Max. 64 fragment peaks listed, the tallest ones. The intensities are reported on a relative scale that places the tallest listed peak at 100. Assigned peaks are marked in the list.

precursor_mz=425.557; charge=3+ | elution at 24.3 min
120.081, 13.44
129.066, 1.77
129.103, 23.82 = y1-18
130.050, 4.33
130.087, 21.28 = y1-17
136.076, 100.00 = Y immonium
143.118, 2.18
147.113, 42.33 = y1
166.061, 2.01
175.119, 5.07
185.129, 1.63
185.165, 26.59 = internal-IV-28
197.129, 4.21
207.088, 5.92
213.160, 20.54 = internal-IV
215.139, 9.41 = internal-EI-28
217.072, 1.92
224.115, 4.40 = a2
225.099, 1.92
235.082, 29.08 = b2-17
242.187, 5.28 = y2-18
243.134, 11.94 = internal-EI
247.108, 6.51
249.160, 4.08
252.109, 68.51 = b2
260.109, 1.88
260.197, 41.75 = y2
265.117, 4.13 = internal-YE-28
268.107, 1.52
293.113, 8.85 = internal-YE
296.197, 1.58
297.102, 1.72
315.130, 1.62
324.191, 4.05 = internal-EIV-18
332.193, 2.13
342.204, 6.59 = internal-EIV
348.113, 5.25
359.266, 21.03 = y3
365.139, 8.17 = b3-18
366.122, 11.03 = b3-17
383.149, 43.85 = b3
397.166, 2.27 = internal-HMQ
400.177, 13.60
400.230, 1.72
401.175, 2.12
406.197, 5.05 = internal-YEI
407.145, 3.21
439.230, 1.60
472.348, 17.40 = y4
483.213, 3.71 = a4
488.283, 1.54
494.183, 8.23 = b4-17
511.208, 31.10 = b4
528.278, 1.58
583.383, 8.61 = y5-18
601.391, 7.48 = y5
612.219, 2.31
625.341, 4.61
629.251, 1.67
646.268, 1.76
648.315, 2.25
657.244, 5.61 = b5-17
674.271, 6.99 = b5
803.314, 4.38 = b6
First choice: NHMQYEIVIK 99%
Mods: none; Intensity explained: 85%; Bonds covered: 8 of 9; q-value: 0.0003; From protein: Inter-alpha-trypsin inhibitor heavy chain H1 (ITIH1, P19827); Location: 171-180; Species: Homo sapiens; Observed mass: 1273.649 Da; Residues the ladder does not order: N1-H2

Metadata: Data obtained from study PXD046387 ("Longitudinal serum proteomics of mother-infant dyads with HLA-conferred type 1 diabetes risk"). In terms of species, the sample is from Homo sapiens. Conditions of this sample: material: serum; clinical group: HLA-conferred type 1 diabetes risk. The enzyme used for digestion was trypsin. Fragmentation: HCD; instrument: Q Exactive HF.